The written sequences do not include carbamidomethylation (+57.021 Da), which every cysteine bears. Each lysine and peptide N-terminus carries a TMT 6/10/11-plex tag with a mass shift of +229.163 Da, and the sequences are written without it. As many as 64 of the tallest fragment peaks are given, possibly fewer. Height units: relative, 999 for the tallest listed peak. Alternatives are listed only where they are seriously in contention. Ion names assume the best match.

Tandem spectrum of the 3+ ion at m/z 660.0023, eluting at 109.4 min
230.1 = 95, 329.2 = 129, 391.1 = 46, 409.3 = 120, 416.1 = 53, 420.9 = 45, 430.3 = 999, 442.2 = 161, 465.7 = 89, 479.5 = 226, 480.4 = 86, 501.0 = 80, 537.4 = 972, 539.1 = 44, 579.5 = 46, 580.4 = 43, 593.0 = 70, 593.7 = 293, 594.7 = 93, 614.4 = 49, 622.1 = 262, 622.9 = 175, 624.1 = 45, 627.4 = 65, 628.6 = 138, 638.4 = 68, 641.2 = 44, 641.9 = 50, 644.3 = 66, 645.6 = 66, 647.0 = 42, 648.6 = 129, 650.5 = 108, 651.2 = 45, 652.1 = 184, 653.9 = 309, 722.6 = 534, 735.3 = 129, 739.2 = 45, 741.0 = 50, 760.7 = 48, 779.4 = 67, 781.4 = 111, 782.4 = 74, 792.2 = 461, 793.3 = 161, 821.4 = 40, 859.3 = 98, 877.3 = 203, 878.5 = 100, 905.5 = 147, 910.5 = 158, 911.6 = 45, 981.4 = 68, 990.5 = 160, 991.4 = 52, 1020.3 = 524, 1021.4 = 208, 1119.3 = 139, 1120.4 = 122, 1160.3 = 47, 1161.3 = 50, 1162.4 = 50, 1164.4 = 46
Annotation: b5²⁺ (430.3); y3 (501.0); b7²⁺ (537.4); b8²⁺ (593.7); b9²⁺ (622.1); y10²⁺ (628.6); p-H2O³⁺ (653.9); b4 (722.6); y5 (735.3); y6 (792.2); b5 (859.3); y7 (905.5); y8 (1020.3); y8+i (1021.4); y9 (1119.3); y9+i (1120.4)
Rank 1: YTVEHVDLGAYYYR - 0.99
Elemental formula: C90[13C]4H133N20[15N]O26
Monoisotopic mass: 1976.9835 Da
Precursor mass error: +0.8 ppm
Bonds covered: 7 of 13
Protein match: Signal-induced proliferation-associated 1-like protein 1 (Sipa1l1, Q8C0T5)
Neutral mass: 1976.985 Da
Order taken from the database: Y1-E4, A10-Y11, Y12-R14

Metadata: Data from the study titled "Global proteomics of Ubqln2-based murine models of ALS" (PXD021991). Species listed for the study: Homo sapiens and Mus musculus. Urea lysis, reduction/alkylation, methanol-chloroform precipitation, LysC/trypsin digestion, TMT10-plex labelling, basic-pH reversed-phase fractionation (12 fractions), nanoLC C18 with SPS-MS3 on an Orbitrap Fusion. Proteolysis: trypsin. Ion dissociation was performed by CID. Expect fragment mass errors of up to 0.5 m/z.